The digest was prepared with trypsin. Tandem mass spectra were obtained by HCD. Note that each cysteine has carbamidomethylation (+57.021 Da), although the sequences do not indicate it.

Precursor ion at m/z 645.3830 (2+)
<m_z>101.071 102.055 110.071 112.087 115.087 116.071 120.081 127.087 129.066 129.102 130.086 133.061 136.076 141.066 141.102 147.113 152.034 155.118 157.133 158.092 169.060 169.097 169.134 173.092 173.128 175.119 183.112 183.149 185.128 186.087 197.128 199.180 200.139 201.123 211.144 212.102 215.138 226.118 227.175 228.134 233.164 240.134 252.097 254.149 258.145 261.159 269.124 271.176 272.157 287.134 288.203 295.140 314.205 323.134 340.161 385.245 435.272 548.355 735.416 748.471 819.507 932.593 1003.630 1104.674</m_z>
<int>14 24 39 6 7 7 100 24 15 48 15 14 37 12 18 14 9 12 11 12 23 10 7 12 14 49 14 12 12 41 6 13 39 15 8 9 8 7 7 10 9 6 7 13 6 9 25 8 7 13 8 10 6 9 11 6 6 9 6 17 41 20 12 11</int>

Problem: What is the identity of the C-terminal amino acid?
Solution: It is arginine (R).

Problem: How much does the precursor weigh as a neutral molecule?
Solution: Subtract 1.00728 from the m/z and multiply the result by 2: 1288.751 Da.

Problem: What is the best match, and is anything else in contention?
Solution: GQTAIASILFLR
Estimated confidence: 99%

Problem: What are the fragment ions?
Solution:
  120.081 immonium F
  175.119 y1
  819.507 y7
  186.087 b2
  269.124 b3-18
  169.060 b2-17
  932.593 y8
  748.471 y6
  101.071 immonium Q
  287.134 b3
  158.092 a2
  1003.630 y9
  340.161 b4-18
  1104.674 y10
  548.355 y4
  271.176 y2-17
  288.203 y2
  112.087 immonium R-17
  314.205 internal SIL
  385.245 internal IASI
  435.272 y3

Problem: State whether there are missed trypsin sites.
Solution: The peptide contains none.

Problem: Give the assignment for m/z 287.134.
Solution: Ion: b3. m/z: 287.134. Corresponds to the first 3 residues (GQT), charge 1+.